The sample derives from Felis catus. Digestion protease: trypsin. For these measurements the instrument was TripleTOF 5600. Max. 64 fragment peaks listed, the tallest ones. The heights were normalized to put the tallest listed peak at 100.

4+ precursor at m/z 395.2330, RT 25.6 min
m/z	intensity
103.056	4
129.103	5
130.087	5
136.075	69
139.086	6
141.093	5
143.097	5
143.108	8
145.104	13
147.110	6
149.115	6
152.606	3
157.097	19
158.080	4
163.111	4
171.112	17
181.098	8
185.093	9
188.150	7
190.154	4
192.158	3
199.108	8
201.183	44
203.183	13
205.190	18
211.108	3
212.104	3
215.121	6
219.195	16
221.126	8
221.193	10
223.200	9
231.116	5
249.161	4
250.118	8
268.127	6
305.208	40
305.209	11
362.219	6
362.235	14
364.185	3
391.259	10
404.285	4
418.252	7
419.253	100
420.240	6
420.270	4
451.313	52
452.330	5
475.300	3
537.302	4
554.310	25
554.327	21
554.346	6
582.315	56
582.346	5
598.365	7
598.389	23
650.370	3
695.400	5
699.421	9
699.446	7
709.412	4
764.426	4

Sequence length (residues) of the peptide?
The peptide has 8 residues.

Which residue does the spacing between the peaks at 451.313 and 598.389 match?
The observed gap, 147.076, agrees with the residue mass of phenylalanine (F), 147.068.

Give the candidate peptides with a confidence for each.
(+304.21)-NYLSPTFK(+304.21)
Est. probability: 0.99

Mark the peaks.
451.313 y1
598.389 y2
699.446 y3
419.253 b1
582.315 b2
695.400 b3
764.426 b4-18
391.259 a1
554.327 a2
171.112 int. PT-28
181.098 int. PT-18
199.108 int. PT
364.185 int. YLS
136.075 imm Y
305.209 tag ion